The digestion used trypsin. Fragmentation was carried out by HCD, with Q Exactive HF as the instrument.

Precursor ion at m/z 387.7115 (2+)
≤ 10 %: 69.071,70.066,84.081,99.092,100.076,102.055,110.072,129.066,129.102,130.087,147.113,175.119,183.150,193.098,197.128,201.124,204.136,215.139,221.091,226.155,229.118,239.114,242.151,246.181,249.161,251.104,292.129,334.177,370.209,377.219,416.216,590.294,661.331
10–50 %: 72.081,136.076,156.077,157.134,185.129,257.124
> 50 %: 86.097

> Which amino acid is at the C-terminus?
Histidine, H.

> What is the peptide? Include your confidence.
IAGYITH
How sure: almost certain, 99%

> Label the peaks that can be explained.
imm. L/I = 86.097, imm. H = 110.072, internal AG = 129.066, imm. Y = 136.076, y1 = 156.077, a2 = 157.134, b2 = 185.129, internal GY-CO = 193.098, internal IT-H2O = 197.128, internal IT = 215.139, internal GY = 221.091, y2-H2O = 239.114, b3 = 242.151, y2 = 257.124, internal AGY = 292.129, internal GYI = 334.177, y3 = 370.209, y5 = 590.294, y6 = 661.331

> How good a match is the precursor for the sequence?
The deviation from the calculated m/z of 387.7109 is +1.6 ppm.

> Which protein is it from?
Small ribosomal subunit protein eS17 (rps-17, O01692, Caenorhabditis elegans), residues 50 to 56.

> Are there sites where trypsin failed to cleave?
Zero missed sites.